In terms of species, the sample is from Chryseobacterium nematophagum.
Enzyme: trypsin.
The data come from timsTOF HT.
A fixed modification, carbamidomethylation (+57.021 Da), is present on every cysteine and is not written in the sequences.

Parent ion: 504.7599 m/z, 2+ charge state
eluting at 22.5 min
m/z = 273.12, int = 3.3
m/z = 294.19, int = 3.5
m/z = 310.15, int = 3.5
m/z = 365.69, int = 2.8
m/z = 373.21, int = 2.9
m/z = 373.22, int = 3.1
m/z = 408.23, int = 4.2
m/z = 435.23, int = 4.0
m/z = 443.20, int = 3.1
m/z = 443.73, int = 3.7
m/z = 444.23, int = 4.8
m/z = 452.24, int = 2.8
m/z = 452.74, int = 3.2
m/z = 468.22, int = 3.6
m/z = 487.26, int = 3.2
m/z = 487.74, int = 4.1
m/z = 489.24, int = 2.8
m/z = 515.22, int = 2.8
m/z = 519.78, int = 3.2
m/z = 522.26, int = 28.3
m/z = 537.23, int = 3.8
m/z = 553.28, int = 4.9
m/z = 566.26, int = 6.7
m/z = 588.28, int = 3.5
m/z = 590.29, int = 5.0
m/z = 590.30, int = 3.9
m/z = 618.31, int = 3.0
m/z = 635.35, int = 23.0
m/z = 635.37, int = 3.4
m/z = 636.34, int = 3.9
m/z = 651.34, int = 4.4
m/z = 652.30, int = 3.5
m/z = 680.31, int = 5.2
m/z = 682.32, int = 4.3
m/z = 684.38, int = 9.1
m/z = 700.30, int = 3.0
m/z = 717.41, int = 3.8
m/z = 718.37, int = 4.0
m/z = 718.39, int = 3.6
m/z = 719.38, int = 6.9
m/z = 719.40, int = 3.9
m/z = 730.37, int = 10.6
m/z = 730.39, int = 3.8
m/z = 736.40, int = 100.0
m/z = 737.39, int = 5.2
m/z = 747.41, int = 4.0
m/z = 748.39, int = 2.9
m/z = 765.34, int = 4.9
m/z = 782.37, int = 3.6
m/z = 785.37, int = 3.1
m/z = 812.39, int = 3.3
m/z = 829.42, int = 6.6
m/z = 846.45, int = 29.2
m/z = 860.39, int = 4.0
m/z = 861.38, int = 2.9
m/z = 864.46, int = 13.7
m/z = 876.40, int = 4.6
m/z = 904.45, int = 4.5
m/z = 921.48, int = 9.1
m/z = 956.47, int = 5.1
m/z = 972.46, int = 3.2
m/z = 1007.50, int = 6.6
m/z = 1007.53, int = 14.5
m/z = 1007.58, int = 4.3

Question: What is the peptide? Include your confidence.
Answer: SGQTLNNFK
How sure: almost certain, 99%
Runners-up: nothing close

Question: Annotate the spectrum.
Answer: 294.19 [y2] | 408.23 [y3] | 522.26 [y4] | 635.35 [y5] | 736.40 [y6] | 864.46 [y7] | 921.48 [y8] | 273.12 [b3] | 487.26 [b5] | 718.39 [y6-H2O] | 719.38 [y6-NH3] | 846.45 [y7-H2O] | 904.45 [y8-NH3] | 452.24 [y8-H2O++]